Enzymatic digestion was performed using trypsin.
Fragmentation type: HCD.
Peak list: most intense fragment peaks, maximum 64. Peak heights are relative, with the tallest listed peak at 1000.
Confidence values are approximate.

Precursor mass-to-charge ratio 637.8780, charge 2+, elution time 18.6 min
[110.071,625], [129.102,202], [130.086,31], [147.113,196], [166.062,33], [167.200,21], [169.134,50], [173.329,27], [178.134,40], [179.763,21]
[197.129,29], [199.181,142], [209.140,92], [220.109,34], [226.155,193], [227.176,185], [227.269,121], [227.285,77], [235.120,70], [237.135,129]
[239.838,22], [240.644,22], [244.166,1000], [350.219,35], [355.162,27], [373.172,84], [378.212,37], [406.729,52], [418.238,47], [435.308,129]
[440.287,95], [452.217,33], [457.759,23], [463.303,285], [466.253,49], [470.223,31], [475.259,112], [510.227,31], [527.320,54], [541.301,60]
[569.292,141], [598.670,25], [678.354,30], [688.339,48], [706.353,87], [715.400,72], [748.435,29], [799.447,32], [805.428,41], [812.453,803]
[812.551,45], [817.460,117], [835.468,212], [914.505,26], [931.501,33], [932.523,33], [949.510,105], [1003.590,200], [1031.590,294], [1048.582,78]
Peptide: LLVHPSTSPVPK, firm
Monoisotopic mass: 1273.7394 Da | Precursor mass error: +1.6 ppm | Share of listed intensity explained: 87% | Bond coverage: 9 of 11 | Precursor neutral mass: 1273.741 Da
Peaks accounted for: 244.17 [y2]; 812.45 [y8]; 110.07 [H immonium]; 1031.59 [b10]; 463.30 [b4]; 835.47 [b8]; 129.10 [y1-H2O]; 1003.59 [a10]; 147.11 [y1]; 226.16 [y2-H2O]; 227.18 [b2]; 199.18 [a2]; 569.29 [int. PSTSPV]; 237.14 [int. VH]; 435.31 [a4]; 817.46 [b8-H2O]; 475.26 [y9++]; 949.51 [y9]; 440.29 [y4]; 209.14 [int. VH-CO]; 373.17 [int. PSTS]; 1048.58 [y10]; 715.40 [y7]; 235.12 [int. HP]; 527.32 [y5]; 406.73 [y8++]; 169.13 [int. PV-CO]; 466.25 [y9-H2O++]; 418.24 [b8++]; 350.22 [int. LVH]; 931.50 [y9-H2O]; 932.52 [b9]; 470.22 [int. PSTSP]; 130.09 [y1-NH3]; 748.44 [b7]; 197.13 [int. PV]; 914.51 [b9-H2O]; 457.76 [b9-H2O++]